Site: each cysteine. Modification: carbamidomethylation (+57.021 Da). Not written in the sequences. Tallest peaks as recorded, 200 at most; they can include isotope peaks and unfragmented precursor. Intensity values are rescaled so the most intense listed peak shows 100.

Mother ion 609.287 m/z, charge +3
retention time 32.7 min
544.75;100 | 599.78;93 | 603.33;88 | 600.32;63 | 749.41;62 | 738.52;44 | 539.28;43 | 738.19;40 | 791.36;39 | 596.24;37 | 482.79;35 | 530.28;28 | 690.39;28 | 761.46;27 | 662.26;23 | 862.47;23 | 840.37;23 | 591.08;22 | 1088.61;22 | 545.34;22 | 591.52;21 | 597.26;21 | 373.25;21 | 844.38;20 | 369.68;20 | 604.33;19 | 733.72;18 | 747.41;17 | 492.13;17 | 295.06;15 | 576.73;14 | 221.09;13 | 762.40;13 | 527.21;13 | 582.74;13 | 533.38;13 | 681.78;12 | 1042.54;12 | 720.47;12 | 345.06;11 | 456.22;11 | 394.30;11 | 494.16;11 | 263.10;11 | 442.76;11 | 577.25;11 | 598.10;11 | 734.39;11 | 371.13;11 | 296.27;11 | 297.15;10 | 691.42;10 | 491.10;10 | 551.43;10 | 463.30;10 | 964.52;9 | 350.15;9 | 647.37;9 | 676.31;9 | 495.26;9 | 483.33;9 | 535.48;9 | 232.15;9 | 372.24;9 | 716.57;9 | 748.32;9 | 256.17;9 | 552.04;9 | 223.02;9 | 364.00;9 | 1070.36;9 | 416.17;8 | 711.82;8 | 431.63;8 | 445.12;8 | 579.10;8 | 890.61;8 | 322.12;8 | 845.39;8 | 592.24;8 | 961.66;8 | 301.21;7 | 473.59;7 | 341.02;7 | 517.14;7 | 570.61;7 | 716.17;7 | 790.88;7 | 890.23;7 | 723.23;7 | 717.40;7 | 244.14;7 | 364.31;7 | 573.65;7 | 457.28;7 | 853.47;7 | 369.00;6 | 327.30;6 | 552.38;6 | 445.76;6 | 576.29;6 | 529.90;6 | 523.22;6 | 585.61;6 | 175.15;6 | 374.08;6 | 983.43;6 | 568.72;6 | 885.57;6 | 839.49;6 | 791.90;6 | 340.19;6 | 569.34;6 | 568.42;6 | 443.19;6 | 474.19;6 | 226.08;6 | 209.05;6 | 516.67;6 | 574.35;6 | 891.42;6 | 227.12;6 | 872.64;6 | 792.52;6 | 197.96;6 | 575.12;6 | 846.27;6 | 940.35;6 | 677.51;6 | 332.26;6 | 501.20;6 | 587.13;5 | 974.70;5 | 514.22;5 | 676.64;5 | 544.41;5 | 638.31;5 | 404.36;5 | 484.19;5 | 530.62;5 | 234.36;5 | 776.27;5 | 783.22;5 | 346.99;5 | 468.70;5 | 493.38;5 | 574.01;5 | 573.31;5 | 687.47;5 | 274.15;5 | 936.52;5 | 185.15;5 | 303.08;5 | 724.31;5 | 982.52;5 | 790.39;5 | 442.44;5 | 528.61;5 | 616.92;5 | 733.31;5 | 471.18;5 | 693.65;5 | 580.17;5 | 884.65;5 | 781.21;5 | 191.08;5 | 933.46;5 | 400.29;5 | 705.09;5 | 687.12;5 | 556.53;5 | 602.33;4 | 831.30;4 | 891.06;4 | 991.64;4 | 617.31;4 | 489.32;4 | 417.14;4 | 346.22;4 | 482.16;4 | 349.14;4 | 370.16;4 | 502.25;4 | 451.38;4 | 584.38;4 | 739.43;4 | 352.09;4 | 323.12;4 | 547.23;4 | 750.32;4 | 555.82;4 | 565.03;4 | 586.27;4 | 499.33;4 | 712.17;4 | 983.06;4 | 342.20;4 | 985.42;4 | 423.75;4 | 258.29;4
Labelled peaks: 533.38 y4, 662.26 y5 +E, 749.41 y6 +S, 862.47 y7 +L, 1088.61 y9 +PE, 544.75 y9 2+, 738.52 b8, 369.68 b8 2+, 964.52 b10 +PE, 482.79 b10 2+, 539.28 b11 2+ +L, 582.74 b12 2+ +S, 647.37 b13 2+ +E, 711.82 b14 2+ +E, 840.37 b16 2+ +EQ, 603.33 p-H2O 3+, 739.43 b8 isotope, 750.32 y6 isotope
Sequences that fit:
1. GGHAVTSQPELSEEEQK (fairly confident)
PTMs: none; Calculated mass: 1824.8490 Da; Share of listed intensity explained: 25%; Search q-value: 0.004; Neutral mass: 1824.839 Da

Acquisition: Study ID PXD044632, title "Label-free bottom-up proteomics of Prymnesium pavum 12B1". Sample species: Prymnesium parvum. Recorded for this sample: strain: 12B1; material: lyophilized cell pellet; extract: tryptic peptides (urea/SDS lysate). Digestion protease: trypsin. Fragmentation was carried out by CID, with Orbitrap Fusion as the instrument. Low-resolution MS/MS; allow 0.5 m/z on fragment masses.